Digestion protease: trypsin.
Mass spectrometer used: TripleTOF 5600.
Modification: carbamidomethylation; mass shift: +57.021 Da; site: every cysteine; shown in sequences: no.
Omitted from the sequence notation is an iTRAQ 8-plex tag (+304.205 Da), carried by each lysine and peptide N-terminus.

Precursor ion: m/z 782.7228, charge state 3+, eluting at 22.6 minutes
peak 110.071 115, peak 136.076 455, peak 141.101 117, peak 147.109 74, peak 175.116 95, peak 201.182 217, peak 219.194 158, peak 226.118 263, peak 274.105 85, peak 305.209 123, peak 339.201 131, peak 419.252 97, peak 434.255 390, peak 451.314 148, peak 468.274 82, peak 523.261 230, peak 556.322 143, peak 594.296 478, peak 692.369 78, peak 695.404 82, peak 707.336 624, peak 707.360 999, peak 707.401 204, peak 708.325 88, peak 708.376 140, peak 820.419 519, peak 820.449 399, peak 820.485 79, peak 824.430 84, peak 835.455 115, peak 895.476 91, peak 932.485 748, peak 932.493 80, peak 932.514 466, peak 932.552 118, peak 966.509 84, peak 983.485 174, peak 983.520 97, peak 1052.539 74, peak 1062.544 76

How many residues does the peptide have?
Length: 18 residues.

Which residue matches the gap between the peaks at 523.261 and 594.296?
The two peaks differ by 71.035; this matches alanine (A), residue mass 71.037.

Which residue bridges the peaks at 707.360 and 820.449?
A gap of 113.089 fits leucine or isoleucine (L/I), residue mass 113.084.

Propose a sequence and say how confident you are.
ETGDIYSTNEPQLAFNSR
Assignment confidence: 99%

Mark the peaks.
b4 = 707.360; y14^2 = 820.419; y5 = 594.296; Y immonium = 136.076; b5 = 820.449; b1 = 434.255; int. PQ = 226.118; y4 = 523.261; b6 = 983.485; int. PQL = 339.201; y7 = 835.455; y1 = 175.116; int. TGD = 274.105; y8 = 932.493; b7-H2O = 1052.539

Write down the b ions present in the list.
b1, b4, b5 and b6.

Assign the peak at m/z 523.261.
Assignment for m/z 523.261: y4, i.e. the last 4 residues (FNSR), charge 1+.